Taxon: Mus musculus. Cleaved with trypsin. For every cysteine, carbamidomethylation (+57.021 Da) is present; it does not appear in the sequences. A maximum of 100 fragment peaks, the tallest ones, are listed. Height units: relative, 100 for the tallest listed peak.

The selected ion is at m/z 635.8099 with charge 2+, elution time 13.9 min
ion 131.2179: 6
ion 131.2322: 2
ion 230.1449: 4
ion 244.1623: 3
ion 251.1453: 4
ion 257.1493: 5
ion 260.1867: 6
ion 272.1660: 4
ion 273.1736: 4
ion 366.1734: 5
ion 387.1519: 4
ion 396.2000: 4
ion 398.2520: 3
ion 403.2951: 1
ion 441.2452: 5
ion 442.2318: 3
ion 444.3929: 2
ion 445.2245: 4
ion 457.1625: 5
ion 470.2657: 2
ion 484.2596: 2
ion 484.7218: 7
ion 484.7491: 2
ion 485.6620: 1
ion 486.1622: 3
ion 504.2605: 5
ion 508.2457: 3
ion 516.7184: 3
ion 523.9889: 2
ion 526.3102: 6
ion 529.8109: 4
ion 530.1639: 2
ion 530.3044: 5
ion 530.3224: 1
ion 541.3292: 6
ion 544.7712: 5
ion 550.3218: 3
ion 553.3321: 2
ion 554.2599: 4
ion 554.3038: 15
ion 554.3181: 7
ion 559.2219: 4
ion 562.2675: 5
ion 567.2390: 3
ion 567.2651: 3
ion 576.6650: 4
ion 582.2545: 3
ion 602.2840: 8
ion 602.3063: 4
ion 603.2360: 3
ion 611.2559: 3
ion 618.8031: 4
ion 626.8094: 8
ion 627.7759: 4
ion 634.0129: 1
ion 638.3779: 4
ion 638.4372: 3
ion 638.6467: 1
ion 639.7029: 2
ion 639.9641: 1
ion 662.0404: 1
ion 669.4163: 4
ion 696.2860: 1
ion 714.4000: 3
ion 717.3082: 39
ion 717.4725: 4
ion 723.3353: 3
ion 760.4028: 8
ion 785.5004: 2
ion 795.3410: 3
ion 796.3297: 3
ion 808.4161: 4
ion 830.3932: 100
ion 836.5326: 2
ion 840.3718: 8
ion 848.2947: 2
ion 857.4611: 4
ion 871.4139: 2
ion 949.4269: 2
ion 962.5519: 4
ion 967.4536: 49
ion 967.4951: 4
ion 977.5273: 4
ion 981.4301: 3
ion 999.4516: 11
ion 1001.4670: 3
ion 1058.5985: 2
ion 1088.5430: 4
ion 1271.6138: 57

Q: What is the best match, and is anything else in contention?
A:
#1 FGVHLDSNEPR (confident, 99%)

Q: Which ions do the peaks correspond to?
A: {"272.1660": "y(2)", "366.1734": "internal HLD", "526.3102": "a(5)", "554.3038": "b(5)", "562.2675": "y(10)(2+)", "602.2840": "y(5)", "626.8094": "p-18(2+)", "717.3082": "y(6)", "830.3932": "y(7)", "949.4269": "y(8)-18", "967.4536": "y(8)", "981.4301": "b(9)-18", "999.4516": "b(9)"}